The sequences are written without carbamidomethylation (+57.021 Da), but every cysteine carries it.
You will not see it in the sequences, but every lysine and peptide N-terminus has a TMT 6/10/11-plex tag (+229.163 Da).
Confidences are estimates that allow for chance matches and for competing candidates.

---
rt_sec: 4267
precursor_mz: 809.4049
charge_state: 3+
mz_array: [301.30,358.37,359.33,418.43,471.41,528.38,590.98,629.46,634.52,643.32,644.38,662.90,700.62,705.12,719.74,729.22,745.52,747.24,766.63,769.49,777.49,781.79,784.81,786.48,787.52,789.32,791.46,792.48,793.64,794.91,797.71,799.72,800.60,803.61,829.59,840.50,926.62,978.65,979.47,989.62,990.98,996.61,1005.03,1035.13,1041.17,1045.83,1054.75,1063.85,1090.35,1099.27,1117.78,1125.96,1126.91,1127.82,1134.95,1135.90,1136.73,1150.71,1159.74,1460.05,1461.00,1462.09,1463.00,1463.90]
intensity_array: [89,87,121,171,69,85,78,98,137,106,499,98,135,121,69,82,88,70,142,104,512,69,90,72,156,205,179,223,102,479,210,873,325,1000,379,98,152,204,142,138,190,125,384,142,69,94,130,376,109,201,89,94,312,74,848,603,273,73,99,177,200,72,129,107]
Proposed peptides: unknown
Observed mass: 2425.193 Da

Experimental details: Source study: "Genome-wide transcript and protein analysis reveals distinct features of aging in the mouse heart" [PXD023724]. Taxon: Mus musculus. Cross-sectional aging study of hearts from genetically diverse Diversity Outbred mice at 6, 12 and 18 months of age, combining transcriptome and TMT proteome data to find age-related changes and genetic loci modulating them. Ten mice of mixed age and sex were labelled per TMT 10-plex batch, and each batch was fractionated. Experimental condition: strain: Diversity Outbred; material: heart; mixed in run: 10 mice of ages 6, 12 and 18 months, both sexes. The protease here was trypsin. The instrument in this experiment was Orbitrap Fusion; ions were fragmented by CID. Fragment m/z values are accurate only to about 0.5.